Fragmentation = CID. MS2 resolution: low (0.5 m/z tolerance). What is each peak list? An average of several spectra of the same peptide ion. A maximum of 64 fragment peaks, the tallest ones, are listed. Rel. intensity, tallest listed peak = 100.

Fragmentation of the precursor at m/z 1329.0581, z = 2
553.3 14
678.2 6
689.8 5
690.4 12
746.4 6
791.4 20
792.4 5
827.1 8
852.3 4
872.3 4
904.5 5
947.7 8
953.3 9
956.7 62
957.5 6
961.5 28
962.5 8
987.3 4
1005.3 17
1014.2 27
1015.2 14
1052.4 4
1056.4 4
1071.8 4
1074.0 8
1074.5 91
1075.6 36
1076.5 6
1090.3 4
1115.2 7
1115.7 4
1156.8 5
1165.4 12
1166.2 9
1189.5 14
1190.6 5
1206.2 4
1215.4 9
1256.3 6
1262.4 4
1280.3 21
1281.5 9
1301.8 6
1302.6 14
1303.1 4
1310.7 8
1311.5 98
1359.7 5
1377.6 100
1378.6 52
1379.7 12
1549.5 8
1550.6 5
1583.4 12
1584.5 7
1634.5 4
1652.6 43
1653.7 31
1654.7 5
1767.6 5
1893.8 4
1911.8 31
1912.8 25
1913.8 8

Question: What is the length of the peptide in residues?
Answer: 26 residues.

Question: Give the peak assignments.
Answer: {"y5": 553.3, "y6 +H": 690.4, "y7 +T": 791.4, "y8 +L": 904.5, "y9 +G": 961.5, "y10 +L": 1074.5, "y11 +D": 1189.5, "y13 +GM": 1377.6, "y15 +GD": 1549.5, "y16 +C": 1652.6, "y16(2+)": 827.1, "y17 +D": 1767.6, "y19 +GS": 1911.8, "y19(2+)": 956.7, "y20(2+) +D": 1014.2, "y24(2+)": 1215.4, "b7": 746.4, "b10 +GSD": 1005.3, "b12 +CG": 1165.4, "b13 +D": 1280.3, "b16 +GMD": 1583.4, "y10-18": 1056.4, "y12-18": 1302.6, "y13-18": 1359.7, "y19-18": 1893.8, "b9-18": 872.3, "b10-18": 987.3, "b11-18": 1090.3, "b13-18": 1262.4, "y7 iso1": 792.4, "y9 iso1": 962.5, "y10 iso1": 1075.6, "y11 iso1": 1190.6, "b13 iso1": 1281.5, "y13 iso1": 1378.6, "y15 iso1": 1550.6, "b16 iso1": 1584.5, "y16 iso1": 1653.7, "y19 iso1": 1912.8}

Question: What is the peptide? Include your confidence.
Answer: EVVTSDDGSDCGDGMDLGLTHSFSGR
Estimated confidence: confident

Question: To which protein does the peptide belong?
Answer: Fibrinogen alpha chain (Fga, P06399), residues 424 to 449.